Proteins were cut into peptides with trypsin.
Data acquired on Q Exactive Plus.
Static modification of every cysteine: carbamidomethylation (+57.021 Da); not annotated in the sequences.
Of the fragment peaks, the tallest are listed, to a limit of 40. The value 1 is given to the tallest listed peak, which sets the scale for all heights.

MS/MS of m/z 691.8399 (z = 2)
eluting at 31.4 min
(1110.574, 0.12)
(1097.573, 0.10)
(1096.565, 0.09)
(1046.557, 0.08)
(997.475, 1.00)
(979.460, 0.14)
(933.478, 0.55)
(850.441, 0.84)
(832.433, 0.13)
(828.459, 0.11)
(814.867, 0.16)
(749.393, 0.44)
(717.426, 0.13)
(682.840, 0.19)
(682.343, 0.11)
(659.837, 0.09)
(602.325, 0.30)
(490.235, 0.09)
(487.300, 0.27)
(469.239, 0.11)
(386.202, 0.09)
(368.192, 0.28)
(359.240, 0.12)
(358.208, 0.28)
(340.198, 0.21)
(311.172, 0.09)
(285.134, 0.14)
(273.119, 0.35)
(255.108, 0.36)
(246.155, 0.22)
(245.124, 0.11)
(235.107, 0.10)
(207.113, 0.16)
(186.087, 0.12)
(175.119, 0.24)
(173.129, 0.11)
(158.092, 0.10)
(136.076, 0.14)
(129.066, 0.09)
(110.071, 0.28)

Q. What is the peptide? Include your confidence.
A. AGGSIM[+15.9949]TFDQLAR
Estimated confidence: near certain

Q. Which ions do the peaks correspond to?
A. 175.12 -> y1, 246.16 -> y2, 359.24 -> y3, 487.30 -> y4, 602.33 -> y5, 749.39 -> y6, 850.44 -> y7, 997.48 -> y8, 129.07 -> b2, 186.09 -> b3, 273.12 -> b4, 386.20 -> b5, 832.43 -> y7-H2O, 933.48 -> y8-CH4SO, 979.46 -> y8-H2O, 490.24 -> y8-H2O++, 1046.56 -> y9-CH4SO, 255.11 -> b4-H2O, 368.19 -> b5-H2O, 469.24 -> b6-CH4SO, 158.09 -> a3, 245.12 -> a4, 358.21 -> a5, 659.84 -> precursor-CH4SO++, 682.84 -> precursor-H2O++

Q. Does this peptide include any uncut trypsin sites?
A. No, none.

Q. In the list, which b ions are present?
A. b2, b3, b4 and b5.

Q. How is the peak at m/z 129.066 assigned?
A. The identity of the m/z 129.066 peak is b2: the first 2 residues (AG), charge 1+.